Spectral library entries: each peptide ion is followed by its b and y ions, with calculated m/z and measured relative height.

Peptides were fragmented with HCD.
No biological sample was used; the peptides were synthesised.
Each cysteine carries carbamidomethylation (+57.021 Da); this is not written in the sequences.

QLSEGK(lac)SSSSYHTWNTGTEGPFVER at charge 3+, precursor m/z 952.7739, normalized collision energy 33
175.119 : 100.0 y1
242.150 : 32.6 b2
304.162 : 13.7 y2
329.182 : 17.7 b3
647.351 : 13.5 y5
704.373 : 61.0 y6
815.884 : 16.1 y14^2
833.415 : 19.1 y7
934.463 : 51.6 y8
991.484 : 49.9 y9
1027.964 : 17.5 y18^2
1071.480 : 42.8 y19^2
1092.532 : 58.1 y10
1200.049 : 20.0 y21^2
1206.575 : 57.2 y11
1308.086 : 28.2 y23^2
1392.654 : 76.2 y12
1493.702 : 52.8 y13
1630.761 : 20.3 y14

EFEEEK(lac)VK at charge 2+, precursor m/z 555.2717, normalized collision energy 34
147.113 : 100.0 y1
246.181 : 35.3 y2
277.118 : 19.6 b2
446.297 : 51.4 y3
575.340 : 61.5 y4
704.383 : 87.8 y5
833.425 : 86.1 y6
980.494 : 6.1 y7

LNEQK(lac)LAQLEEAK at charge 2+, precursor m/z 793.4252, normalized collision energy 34
147.113 : 20.3 y1
218.150 : 33.6 y2
228.134 : 53.7 b2
347.193 : 23.0 y3
357.177 : 34.1 b3
476.235 : 29.9 y4
485.235 : 11.5 b4
551.311 : 1.7 y9^2
589.319 : 35.1 y5
615.340 : 1.4 y10^2
679.862 : 1.0 y11^2
685.352 : 14.1 b5
717.378 : 28.9 y6
788.415 : 100.0 y7
798.436 : 2.7 b6
869.473 : 2.6 b7
901.499 : 94.8 y8
997.531 : 2.1 b8
1101.615 : 54.0 y9
1229.674 : 16.1 y10
1358.716 : 16.9 y11
1368.701 : 1.2 b11
1472.759 : 2.5 y12

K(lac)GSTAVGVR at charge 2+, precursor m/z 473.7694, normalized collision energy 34
175.119 : 18.8 y1
258.145 : 23.3 b2
274.187 : 2.9 y2
331.209 : 21.6 y3
345.177 : 15.1 b3
430.277 : 15.4 y4
501.314 : 22.8 y5
517.262 : 1.1 b5
602.362 : 28.2 y6
689.394 : 56.9 y7
746.416 : 100.0 y8

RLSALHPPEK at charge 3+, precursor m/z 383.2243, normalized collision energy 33
147.113 : 18.3 y1
187.108 : 2.0 y3^2
235.634 : 13.9 y4^2
276.155 : 9.0 y2
339.706 : 22.1 b6^2
357.224 : 5.8 b3
373.208 : 54.6 y3
428.262 : 52.5 b4
470.261 : 64.3 y4
541.346 : 100.0 b5
678.405 : 41.2 b6

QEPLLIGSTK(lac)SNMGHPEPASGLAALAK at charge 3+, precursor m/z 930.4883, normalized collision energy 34
147.113 : 23.2 y1
218.150 : 32.9 y2
258.108 : 39.8 b2
331.234 : 24.1 y3
355.161 : 16.3 b3
402.271 : 20.1 y4
449.771 : 3.9 y10^2
468.245 : 8.4 b4
473.308 : 19.0 y5
581.329 : 10.0 b5
586.392 : 2.5 y6
643.414 : 8.0 y7
694.413 : 6.8 b6
730.446 : 7.0 y8
782.401 : 3.4 y16^2
825.917 : 9.0 y17^2
898.536 : 45.3 y10
925.975 : 7.3 y18^2
976.499 : 9.3 y19^2
1020.015 : 9.3 y20^2
1027.578 : 3.5 y11
1048.526 : 41.9 y21^2
1105.068 : 17.9 y22^2
1124.631 : 100.0 y12
1161.610 : 6.8 y23^2
1261.690 : 9.8 y13
1266.678 : 5.5 y25^2
1318.711 : 10.8 y14
1449.752 : 6.0 y15
1563.795 : 3.5 y16
1650.827 : 8.3 y17
1850.943 : 3.5 y18

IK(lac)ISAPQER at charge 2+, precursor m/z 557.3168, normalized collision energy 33
175.119 : 10.8 y1
304.162 : 0.6 y2
314.207 : 38.5 b2
427.292 : 4.0 b3
500.775 : 3.2 y8^2
514.324 : 0.6 b4
529.273 : 16.3 y4
600.310 : 9.4 y5
687.342 : 67.5 y6
800.426 : 100.0 y7
1000.542 : 12.8 y8

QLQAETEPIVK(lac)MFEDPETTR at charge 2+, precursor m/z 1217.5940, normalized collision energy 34
175.119 : 9.7 y1
242.150 : 9.7 b2
370.208 : 6.3 b3
377.214 : 6.0 y3
603.310 : 100.0 y5
718.337 : 10.3 y6
847.379 : 7.2 y7
994.448 : 8.0 y8
1125.488 : 10.2 y9
1325.604 : 14.1 y10
1424.673 : 8.3 y11
1634.809 : 24.3 y13
1763.852 : 3.8 y14
1864.900 : 4.7 y15

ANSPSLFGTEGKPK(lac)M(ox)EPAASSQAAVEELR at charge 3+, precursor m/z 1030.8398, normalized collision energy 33
175.119 : 53.7 y1
186.087 : 38.6 b2
273.119 : 30.9 b3
288.203 : 37.3 y2
417.246 : 25.8 y3
546.288 : 15.7 y4
570.288 : 11.2 b6
645.357 : 13.0 y5
664.844 : 14.0 y13^2
716.394 : 17.5 y6
787.431 : 33.0 y7
915.489 : 16.7 y8
951.467 : 17.5 y17^2
1002.521 : 25.3 y9
1015.515 : 13.0 y18^2
1089.553 : 56.7 y10
1160.591 : 35.4 y11
1187.581 : 22.1 y22^2
1188.063 : 59.7 b23^2
1189.585 : 16.2 b12
1231.628 : 10.2 y12
1328.680 : 100.0 y13
1457.723 : 23.8 y14
1458.700 : 32.5 b28^2
1604.758 : 10.5 y15
1633.789 : 34.4 b15
1901.927 : 19.6 y17

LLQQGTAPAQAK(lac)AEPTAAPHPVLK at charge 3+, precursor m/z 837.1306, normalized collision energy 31
147.113 : 10.4 y1
227.175 : 21.6 b2
260.197 : 7.1 y2
297.192 : 1.1 y5^2
345.719 : 3.0 y6^2
355.234 : 15.1 b3
359.265 : 2.3 y3
416.756 : 0.2 y8^2
456.318 : 41.4 y4
467.279 : 2.3 y9^2
483.293 : 3.6 b4
515.806 : 30.4 y10^2
540.314 : 7.1 b5
593.377 : 1.9 y5
615.846 : 1.8 y12^2
640.354 : 8.1 b12^2
641.362 : 5.9 b6
690.430 : 39.6 y6
712.399 : 14.1 b7
715.904 : 1.2 y13^2
740.394 : 3.5 b14^2
761.467 : 15.9 y7
809.452 : 0.1 b8
815.452 : 2.3 y15^2
832.504 : 10.7 y8
839.444 : 4.4 b16^2
880.489 : 2.0 b9
899.497 : 20.9 y17^2
910.481 : 0.6 b18^2
933.552 : 7.3 y9
935.015 : 5.5 y18^2
985.539 : 1.9 y19^2
1008.547 : 4.4 b10
1014.050 : 7.4 y20^2
1027.537 : 0.2 b20^2
1030.604 : 100.0 y10
1076.063 : 0.4 b21^2
1078.079 : 1.0 y21^2
1079.584 : 10.4 b11
1125.598 : 1.9 b22^2
1142.108 : 0.8 y22^2
1159.647 : 18.9 y11
1182.140 : 0.5 b23^2
1198.650 : 0.5 y23^2
1230.684 : 27.8 y12
1350.738 : 0.2 b13
1430.800 : 13.3 y13
1501.837 : 8.3 y14
1576.833 : 0.1 b15
1629.896 : 0.9 y15
1700.933 : 0.1 y16
1797.986 : 1.3 y17
1819.955 : 0.2 b18
1869.023 : 0.1 y18

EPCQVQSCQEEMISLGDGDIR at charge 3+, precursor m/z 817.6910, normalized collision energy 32
175.119 : 33.1 y1
202.119 : 0.6 y3^2
227.103 : 7.2 b2
288.203 : 74.3 y2
373.196 : 25.8 y7^2
403.230 : 3.5 y3
460.251 : 30.9 y4
473.254 : 3.7 y9^2
515.192 : 4.0 b4
575.278 : 18.8 y5
614.260 : 14.1 b5
632.300 : 100.0 y6
742.319 : 18.9 b6
745.384 : 32.0 y7
829.351 : 2.9 b7
832.416 : 82.8 y8
945.500 : 33.1 y9
989.382 : 14.2 b8
1076.541 : 9.3 y10
1117.440 : 1.4 b9
1205.583 : 4.8 y11
1246.483 : 7.1 b10
1375.525 : 16.8 b11
1506.566 : 2.8 b12